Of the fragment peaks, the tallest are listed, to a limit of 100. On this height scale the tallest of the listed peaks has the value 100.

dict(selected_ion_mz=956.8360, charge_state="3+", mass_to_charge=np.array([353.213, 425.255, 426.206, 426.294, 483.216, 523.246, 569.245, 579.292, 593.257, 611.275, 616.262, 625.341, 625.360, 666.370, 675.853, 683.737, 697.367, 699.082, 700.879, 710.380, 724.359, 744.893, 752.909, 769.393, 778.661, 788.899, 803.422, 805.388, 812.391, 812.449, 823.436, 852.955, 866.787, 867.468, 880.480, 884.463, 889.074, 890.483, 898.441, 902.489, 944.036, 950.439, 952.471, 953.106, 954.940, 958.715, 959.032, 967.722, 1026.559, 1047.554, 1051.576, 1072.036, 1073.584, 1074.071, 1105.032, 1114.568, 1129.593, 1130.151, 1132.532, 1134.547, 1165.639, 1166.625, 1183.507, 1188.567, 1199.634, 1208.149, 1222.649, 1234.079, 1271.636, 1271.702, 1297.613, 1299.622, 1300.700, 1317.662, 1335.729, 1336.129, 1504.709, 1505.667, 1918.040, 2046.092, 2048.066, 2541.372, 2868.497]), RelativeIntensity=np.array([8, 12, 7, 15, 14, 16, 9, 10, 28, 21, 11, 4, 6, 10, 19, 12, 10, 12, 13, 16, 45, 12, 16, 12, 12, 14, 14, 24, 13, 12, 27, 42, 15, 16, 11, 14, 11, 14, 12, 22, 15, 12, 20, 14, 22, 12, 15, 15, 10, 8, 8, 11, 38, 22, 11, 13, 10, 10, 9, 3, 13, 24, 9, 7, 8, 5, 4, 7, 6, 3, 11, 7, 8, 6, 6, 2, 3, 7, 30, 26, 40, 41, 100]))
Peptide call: EAAGPGGALVELTPTPGGLALVSPYHTHR, 0.90
Molecular formula: C128H202N36O39; Precursor mass error: -2.4 ppm; Matched intensity: 23%; Bond coverage: 10 of 28; From protein: Uncharacterized protein C1orf50 homolog (Q5EBG8); Protein positions: 21-49; Taxon: Mus musculus
Fragment assignments: {"b5": 426.206, "b6": 483.216, "b8-H2O": 593.257, "b8": 611.275, "b9": 724.359, "y14 2+": 752.909, "y15 2+": 803.422, "b10": 823.436, "y17 2+": 902.489, "b11": 952.471, "y18 2+": 959.032, "b12-H2O": 1047.554, "b13": 1166.625, "y19": 2046.092}

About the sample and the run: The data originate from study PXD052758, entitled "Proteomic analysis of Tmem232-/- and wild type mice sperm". The sample was sourced from Mus musculus. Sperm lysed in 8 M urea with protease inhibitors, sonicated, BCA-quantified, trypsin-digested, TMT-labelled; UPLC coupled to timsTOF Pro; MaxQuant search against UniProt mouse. Protease for the digest: trypsin. Spectra were acquired on timsTOF Pro. Multiply charged fragments may be listed at their singly charged m/z, since the data were charge-deconvoluted.